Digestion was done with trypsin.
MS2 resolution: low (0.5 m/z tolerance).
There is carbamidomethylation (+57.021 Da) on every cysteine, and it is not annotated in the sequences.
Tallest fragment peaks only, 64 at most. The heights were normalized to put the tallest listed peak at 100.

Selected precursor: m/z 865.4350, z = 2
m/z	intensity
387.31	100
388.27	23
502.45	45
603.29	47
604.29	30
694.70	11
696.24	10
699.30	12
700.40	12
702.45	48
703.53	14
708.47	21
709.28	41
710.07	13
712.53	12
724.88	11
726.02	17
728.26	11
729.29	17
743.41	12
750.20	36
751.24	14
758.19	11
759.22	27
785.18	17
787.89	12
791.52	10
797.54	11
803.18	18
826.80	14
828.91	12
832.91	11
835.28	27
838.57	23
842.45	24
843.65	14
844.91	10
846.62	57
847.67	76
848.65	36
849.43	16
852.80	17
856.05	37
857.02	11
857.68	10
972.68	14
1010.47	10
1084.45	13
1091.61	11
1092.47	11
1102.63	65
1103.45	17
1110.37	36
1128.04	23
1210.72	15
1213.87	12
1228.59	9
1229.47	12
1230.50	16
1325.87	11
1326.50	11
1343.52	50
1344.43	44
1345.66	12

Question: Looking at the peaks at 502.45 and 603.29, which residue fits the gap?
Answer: Observed 100.84, residue mass 101.05, matched to threonine (T).

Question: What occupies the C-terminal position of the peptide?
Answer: Arginine, R.

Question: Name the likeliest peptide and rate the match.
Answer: LTVWQNQGTVTDPDR (prob. 0.99)

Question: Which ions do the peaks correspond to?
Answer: 387.31 y3, 388.27 y3 isotope, 502.45 y4, 603.29 y5, 702.45 y6, 703.53 y6 isotope, 709.28 y12²⁺, 856.05 precursor-H2O²⁺, 1102.63 y10, 1103.45 y10 isotope, 1210.72 b11-H2O, 1228.59 b11, 1230.50 y11, 1325.87 b12-H2O, 1343.52 b12, 1344.43 b12 isotope

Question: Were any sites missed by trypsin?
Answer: No, none.

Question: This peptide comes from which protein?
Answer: WSC domain-containing protein (M408DRAFT_331974, A0A0C2WC71), residues 131 to 145.